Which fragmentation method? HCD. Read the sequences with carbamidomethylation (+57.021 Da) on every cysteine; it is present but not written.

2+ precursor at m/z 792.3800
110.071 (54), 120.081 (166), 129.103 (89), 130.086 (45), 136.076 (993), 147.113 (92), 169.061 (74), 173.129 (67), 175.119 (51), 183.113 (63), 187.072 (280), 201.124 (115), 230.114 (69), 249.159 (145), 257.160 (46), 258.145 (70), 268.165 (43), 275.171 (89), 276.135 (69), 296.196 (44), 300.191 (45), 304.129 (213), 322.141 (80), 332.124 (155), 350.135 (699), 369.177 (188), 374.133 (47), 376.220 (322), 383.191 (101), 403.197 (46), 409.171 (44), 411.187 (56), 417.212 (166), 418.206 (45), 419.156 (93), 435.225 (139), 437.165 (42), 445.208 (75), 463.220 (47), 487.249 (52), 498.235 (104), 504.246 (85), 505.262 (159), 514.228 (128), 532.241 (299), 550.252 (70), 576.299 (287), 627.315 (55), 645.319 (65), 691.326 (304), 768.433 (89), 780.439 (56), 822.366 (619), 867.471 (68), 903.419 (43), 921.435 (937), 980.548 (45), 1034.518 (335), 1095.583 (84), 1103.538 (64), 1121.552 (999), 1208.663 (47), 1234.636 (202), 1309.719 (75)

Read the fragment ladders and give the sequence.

A neutral mass of 1582.745 Da follows from the precursor at m/z 792.3800 with charge 2+.

The y ions, taken from the C-terminus, build up from water plus a proton (19.018):
y1 147.113: +128.095 = K
y2 275.171: +128.058 = Q
y3 376.220: +101.049 = T
y4 505.262: +129.042 = E
y5 576.299: +71.037 = A
y6 691.326: +115.027 = D
y7 822.366: +131.040 = M
y8 921.435: +99.069 = V
y9 1034.518: +113.083 = L/I
y10 1121.552: +87.034 = S
y11 1234.636: +113.084 = L/I
Subtract the last y ion from the whole peptide (MH+): 349.12 = a gap of unknown composition

The b series is read from the N-terminus and starts from a proton (1.007):
b ion 187.072: +186.065 = a gap that may be W, or A + D, or E + G (this step gives no order)
b ion 350.135: +163.063 = Y
b ion 463.220: +113.085 = L/I
b ion 550.252: +87.032 = S

The steps fix [gap 186.065]YLSLVMDAETQK, where a mass stands for residues that they leave open. L = Leu or Ile.

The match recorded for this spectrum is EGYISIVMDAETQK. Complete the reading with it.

The gap of 186.065 is EG, calculated 186.064.
Its calculated mass is 1582.755 Da, and the precursor gives 1582.745.

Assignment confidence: 0.90
Interpreted peaks: 129.103 y1-H2O | 130.086 y1-NH3 | 136.076 Imm-Y | 147.113 y1 | 169.061 b2-H2O | 173.129 int. IS-CO | 183.113 int. IS-H2O | 187.072 b2 | 201.124 int. IS | 230.114 int. TQ | 257.160 y2-H2O | 258.145 y2-NH3 | 275.171 y2 | 300.191 int. SIV | 322.141 a3 | 332.124 b3-H2O | 350.135 b3 | 376.220 y3 | 435.225 a4 | 445.208 b4-H2O | 463.220 b4 | 487.249 y4-H2O | 505.262 y4 | 532.241 b5-H2O | 550.252 b5 | 576.299 y5 | 645.319 b6-H2O | 691.326 y6 | 822.366 y7 | 903.419 y8-H2O | 921.435 y8 | 1034.518 y9 | 1103.538 y10-H2O | 1121.552 y10 | 1234.636 y11